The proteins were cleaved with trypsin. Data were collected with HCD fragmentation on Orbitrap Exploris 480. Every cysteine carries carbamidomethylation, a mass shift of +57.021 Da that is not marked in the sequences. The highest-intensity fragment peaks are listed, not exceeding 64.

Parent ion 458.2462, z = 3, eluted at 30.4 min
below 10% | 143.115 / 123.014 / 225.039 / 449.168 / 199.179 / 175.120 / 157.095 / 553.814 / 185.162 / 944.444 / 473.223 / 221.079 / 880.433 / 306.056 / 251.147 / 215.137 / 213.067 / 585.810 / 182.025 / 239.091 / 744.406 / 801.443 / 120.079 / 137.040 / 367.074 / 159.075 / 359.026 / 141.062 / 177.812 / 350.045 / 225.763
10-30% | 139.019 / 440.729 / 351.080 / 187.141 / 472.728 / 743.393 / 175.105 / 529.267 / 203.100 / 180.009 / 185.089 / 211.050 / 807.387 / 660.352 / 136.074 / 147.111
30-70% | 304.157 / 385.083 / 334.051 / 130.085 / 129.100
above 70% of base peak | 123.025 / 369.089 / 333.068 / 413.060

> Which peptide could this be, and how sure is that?
TTLLHM[Oxidation]LKDER (prob. 99%)

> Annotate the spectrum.
175.105: a2 | 185.089: b2-H2O | 203.100: b2 | 304.157: y2 | 440.729: y7-CH4SO++ | 472.728: y7++ | 529.267: y8++ | 553.814: y9-CH4SO++ | 585.810: y9++ | 660.352: y5 | 743.393: y6-CH4SO | 807.387: y6 | 944.444: y7